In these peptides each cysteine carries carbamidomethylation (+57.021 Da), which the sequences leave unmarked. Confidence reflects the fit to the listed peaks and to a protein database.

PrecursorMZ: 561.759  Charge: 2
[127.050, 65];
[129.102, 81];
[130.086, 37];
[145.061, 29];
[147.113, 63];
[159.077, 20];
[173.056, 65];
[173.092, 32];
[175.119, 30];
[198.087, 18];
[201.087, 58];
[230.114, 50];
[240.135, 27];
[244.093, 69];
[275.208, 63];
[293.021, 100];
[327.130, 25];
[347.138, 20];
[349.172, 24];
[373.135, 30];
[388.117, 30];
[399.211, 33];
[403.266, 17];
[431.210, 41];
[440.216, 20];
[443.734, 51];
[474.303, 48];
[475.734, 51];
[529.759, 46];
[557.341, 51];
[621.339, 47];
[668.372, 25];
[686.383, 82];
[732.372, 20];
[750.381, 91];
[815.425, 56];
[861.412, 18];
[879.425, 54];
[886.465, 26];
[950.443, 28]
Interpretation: GDAEEM[Oxidation]AQKK (99%)
PTMs: oxidation on M6
Matched intensity: 73%
Cleavages seen: 8 of 9
Protein: Band 4.1-like protein 2 (EPB41L2, O43491)
Residues whose order the peaks leave open: G1-D2
Fragment matches: 129.102 (y1-H2O), 130.086 (y1-NH3), 145.061 (a2), 147.113 (y1), 173.056 (b2), 173.092 (int. AE-CO), 201.087 (int. AE), 244.093 (b3), 275.208 (y2), 347.138 (int. M[Oxidation]AQ), 373.135 (b4), 403.266 (y3), 431.210 (y7-H2O(2+)), 440.216 (y7(2+)), 443.734 (y8-CH4SO(2+)), 474.303 (y4), 475.734 (y8(2+)), 529.759 (precursor-CH4SO(2+)), 557.341 (y5-CH4SO), 621.339 (y5), 686.383 (y6-CH4SO), 732.372 (y6-H2O), 750.381 (y6), 815.425 (y7-CH4SO), 861.412 (y7-H2O), 879.425 (y7), 886.465 (y8-CH4SO)

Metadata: The biological material was derived from Homo sapiens. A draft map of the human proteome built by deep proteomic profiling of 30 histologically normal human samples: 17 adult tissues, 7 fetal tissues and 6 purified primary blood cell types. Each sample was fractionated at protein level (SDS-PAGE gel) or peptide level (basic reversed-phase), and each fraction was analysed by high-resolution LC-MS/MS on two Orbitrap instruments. Experimental condition: clinical group: histologically normal; time: adult; material: retina; extract: SDS-PAGE gel protein fractionation; method: gel fractionation, LTQ Orbitrap Elite; fraction: 05. Digested with trypsin. Ion dissociation was performed by HCD.